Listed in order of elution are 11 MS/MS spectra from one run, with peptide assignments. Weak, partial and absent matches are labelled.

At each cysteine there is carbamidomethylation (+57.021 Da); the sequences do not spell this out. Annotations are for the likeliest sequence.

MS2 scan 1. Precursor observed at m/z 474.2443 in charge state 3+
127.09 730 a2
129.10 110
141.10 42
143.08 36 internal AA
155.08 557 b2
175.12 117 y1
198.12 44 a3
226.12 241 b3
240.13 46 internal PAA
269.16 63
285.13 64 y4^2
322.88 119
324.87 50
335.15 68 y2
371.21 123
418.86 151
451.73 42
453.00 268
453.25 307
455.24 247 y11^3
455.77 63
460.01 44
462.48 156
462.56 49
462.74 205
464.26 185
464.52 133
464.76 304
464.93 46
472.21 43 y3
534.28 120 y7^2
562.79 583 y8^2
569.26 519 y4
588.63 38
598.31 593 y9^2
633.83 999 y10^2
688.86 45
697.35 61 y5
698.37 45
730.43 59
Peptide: GPAAGK[+114.0429]QKPHCR (0.95) or GPAAGKQK[+114.0429]PHCR (0.05)
Molecular formula: C58H97N23O17S

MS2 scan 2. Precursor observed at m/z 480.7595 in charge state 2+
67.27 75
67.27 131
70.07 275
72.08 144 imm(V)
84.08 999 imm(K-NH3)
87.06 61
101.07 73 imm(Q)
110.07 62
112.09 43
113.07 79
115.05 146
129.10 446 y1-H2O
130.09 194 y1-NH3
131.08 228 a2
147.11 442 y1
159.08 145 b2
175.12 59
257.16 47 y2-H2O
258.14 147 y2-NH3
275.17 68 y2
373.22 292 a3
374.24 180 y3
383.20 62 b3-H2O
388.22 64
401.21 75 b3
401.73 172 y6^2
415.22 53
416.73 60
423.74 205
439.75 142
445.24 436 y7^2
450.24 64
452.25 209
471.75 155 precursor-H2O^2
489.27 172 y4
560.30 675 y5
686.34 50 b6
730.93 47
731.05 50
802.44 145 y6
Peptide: ASK[+114.0429]ADVQK (0.99)
Molecular formula: C39H69N13O15
Protein's organism: Mus musculus

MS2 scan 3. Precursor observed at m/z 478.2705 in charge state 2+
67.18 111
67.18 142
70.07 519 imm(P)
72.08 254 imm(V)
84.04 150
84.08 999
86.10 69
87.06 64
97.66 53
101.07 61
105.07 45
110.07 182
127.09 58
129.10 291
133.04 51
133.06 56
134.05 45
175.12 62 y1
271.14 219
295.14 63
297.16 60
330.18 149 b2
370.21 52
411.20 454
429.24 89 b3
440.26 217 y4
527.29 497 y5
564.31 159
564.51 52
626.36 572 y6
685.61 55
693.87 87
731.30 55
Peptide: SK[+114.0429]VSPPAR (0.99)
Molecular formula: C40H70N14O13
Protein's organism: Mus musculus

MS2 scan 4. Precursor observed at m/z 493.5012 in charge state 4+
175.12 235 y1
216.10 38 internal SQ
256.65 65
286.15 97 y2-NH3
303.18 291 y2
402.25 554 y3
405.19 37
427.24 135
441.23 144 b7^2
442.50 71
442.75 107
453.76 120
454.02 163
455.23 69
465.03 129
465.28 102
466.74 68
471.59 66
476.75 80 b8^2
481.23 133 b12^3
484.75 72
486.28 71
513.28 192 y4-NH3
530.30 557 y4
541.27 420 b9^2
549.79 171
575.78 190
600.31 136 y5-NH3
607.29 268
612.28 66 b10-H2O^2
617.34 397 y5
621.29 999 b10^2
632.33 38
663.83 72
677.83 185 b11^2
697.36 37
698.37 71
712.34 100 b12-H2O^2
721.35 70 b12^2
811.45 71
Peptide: K[+114.0429]TKSNAHAECLSQVQR (0.70) or KTK[+114.0429]SNAHAECLSQVQR (0.30)

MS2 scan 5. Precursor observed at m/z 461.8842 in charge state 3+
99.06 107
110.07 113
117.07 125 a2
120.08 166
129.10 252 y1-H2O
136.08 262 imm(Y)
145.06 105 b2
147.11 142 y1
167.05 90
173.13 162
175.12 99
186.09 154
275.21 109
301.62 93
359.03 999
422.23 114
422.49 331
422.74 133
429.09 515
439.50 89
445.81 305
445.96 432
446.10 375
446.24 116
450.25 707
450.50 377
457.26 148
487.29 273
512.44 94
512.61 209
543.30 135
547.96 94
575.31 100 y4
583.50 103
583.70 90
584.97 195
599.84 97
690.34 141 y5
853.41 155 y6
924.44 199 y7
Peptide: GSDSIAYDK[+114.0429]GEK (0.90)
Molecular formula: C57H90N16O24
Protein's organism: Mus musculus

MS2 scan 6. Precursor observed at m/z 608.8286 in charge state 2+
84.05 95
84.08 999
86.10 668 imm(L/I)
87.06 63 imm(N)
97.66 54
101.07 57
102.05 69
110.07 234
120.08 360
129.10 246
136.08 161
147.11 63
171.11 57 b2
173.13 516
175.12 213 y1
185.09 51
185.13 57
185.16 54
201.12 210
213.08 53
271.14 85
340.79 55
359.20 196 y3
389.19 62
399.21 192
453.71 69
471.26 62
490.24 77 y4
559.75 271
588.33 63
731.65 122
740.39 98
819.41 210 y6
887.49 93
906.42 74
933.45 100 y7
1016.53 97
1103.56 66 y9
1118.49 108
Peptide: IGLNSK[+114.0429]MPSR (0.99)
Molecular formula: C50H89N17O16S
Protein's organism: Mus musculus

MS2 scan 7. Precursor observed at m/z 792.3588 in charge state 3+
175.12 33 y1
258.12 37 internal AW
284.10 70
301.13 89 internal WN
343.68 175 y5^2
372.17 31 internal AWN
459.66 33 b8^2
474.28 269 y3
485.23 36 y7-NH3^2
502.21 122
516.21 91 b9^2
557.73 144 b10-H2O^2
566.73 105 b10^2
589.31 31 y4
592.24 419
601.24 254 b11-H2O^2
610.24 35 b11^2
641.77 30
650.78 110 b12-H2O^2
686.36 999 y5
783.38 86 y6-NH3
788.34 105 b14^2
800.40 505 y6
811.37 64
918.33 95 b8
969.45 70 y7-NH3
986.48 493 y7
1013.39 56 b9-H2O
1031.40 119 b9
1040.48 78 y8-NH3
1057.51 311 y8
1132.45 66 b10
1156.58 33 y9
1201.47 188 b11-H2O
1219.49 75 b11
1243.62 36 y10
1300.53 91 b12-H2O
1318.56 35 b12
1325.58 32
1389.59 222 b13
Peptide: M[+15.9949]SQSHEDSLTSVAWNPDGK[+114.0429]R (0.99)
Molecular formula: C97H151N31O37S
Protein's organism: Mus musculus

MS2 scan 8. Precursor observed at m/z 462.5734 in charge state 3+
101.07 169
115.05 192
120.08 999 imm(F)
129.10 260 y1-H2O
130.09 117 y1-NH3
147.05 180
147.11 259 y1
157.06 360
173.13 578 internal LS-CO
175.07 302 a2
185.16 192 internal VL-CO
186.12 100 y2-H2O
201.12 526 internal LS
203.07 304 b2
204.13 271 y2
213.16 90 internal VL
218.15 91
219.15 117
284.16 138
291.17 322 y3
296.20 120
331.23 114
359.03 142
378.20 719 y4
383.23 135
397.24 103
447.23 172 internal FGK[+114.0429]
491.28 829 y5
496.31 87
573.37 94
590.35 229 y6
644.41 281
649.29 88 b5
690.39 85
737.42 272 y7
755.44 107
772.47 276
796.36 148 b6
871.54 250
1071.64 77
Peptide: SDFGK[+114.0429]FVLSSGK (0.99)
Molecular formula: C62H96N16O20
Protein's organism: Mus musculus

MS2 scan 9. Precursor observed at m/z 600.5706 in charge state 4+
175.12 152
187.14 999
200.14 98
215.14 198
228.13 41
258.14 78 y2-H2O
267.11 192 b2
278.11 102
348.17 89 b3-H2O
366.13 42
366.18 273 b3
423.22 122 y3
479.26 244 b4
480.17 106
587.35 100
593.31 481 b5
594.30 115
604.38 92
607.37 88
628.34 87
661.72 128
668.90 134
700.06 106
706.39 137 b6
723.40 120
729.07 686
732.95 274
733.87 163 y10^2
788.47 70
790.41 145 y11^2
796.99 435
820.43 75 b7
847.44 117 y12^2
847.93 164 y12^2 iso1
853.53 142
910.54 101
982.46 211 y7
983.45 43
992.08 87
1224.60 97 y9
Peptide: HEVININLK[+114.0429]NKPEWFFEK (0.90) or HEVININLKNK[+114.0429]PEWFFEK (0.05)
Molecular formula: C112H167N29O30
Protein's organism: Mus musculus

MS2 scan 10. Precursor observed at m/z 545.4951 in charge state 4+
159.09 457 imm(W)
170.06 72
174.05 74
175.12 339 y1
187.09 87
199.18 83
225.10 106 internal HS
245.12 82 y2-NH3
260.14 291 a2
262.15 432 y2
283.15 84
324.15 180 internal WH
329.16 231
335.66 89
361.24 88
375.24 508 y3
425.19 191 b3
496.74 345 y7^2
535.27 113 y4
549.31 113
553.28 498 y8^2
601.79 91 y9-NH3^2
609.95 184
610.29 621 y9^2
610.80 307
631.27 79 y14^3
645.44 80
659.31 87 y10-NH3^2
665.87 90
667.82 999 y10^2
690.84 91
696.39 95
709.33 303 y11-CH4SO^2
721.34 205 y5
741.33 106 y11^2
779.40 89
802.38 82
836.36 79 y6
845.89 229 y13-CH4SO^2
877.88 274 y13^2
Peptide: TWHSWM[+15.9949]DNIRDWCISR (0.99)
Molecular formula: C95H135N29O27S2
Protein's organism: Mus musculus

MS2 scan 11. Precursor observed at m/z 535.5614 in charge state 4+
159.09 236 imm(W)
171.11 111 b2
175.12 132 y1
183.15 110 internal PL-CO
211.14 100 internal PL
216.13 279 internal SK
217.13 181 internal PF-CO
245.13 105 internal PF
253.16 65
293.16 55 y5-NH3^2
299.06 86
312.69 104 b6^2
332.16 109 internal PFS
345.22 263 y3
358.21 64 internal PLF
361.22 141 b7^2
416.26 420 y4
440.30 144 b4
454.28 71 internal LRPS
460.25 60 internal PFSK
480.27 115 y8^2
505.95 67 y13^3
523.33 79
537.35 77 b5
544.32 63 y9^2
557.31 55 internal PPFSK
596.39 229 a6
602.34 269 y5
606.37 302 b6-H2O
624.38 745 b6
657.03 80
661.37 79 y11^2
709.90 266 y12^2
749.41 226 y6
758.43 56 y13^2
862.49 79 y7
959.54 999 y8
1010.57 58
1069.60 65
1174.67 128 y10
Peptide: GLLRPSPPFSKPLFWAGLR (0.99)
Molecular formula: C104H159N27O22
Protein's organism: Mus musculus

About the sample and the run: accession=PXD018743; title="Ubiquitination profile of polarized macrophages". The origin of the sample is Mus musculus. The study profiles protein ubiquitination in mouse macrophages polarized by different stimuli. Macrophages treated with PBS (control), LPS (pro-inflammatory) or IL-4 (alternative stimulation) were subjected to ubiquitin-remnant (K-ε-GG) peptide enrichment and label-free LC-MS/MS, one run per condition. The peptides result from digestion with trypsin. Fragment spectra were generated by HCD and measured on Q Exactive.